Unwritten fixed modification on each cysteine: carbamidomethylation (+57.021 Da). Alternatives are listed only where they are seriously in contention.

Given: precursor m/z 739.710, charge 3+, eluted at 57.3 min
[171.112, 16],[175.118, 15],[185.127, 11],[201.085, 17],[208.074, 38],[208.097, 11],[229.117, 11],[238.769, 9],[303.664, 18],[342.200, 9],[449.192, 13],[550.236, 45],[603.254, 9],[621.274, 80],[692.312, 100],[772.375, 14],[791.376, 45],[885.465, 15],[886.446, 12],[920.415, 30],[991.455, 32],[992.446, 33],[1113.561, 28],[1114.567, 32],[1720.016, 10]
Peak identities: y1 +R (175.12), y3 +CN (449.19), y4 +T (550.24), y5 +A (621.27), y6 +A (692.31), y7 +V (791.38), y8 +E (920.42), y9 +A (991.46), b2 +VA (171.11), b9 (772.38), b10 +L (885.47), b12 +LD (1113.56), y5-H2O (603.25), internal AL (185.13), internal AE (201.09), internal DI (229.12), internal LLD (342.20), b12 isotope (1114.57)
Best match: VASGDISAALLDIAEVAATCNR, almost certain, 99%
PTMs: only the fixed ones
Formula: C92H157N27O34S
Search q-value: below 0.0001
Residues the ladder does not order: V1-A2, S3-A9, L11-D12, C20-N21

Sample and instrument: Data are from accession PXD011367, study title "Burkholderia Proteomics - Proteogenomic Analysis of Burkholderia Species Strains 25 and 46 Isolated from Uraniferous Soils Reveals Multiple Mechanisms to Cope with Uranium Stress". The sample was taken from Burkholderia sp. H5.7(2011). Sample conditions: strain: SRS-46; genome: SAMN08567954; material: cells; treatment: uranyl nitrate; dose: 1000 µM uranium; time: 1 day; medium: 4 M medium with 0.04% yeast extract. Proteolysis: trypsin. Source instrument: Q Exactive.